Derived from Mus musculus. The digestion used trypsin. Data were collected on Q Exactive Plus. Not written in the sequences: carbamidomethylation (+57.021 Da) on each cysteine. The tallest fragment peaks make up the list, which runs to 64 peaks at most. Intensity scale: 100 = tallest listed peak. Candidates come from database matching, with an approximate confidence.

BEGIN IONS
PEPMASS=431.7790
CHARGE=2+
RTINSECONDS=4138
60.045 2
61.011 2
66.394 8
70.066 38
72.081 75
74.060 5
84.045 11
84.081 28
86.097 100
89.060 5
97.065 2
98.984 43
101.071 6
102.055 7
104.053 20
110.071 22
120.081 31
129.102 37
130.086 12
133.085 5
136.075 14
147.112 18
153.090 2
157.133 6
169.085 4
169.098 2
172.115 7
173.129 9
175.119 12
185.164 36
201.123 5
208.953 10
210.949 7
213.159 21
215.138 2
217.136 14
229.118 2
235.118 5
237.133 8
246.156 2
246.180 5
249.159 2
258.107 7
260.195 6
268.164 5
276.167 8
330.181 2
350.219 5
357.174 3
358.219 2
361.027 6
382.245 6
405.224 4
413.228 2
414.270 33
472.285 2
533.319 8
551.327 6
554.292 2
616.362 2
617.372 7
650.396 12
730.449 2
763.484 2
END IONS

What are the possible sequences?
1. VLVHPAVK [almost certain, 99%]

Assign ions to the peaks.
imm. L/I (86.097), imm. V (72.081), imm. P (70.066), y1-H2O (129.102), a2 (185.164), y4 (414.270), imm. K-NH3 (84.081), imm. H (110.071), b2 (213.159), y1 (147.112), y6 (650.396), y1-NH3 (130.086), y5 2+ (276.167), internal VH (237.133), b6 (617.372), y7 2+ (382.245), y5 (551.327), internal PAV (268.164), internal LVH (350.219), internal HP (235.118), y2 (246.180), internal VHPA (405.224), internal PA (169.098), y7 (763.484)

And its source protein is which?
Crooked neck-like protein 1 (Crnkl1, P63154), residues 209 to 216.

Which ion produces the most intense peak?
m/z 86.097 is due to imm. L/I, that is, the immonium ion of leucine or isoleucine.

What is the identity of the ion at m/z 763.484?
Ion: y7. m/z: 763.484. Corresponds to the last 7 residues (LVHPAVK), charge 1+.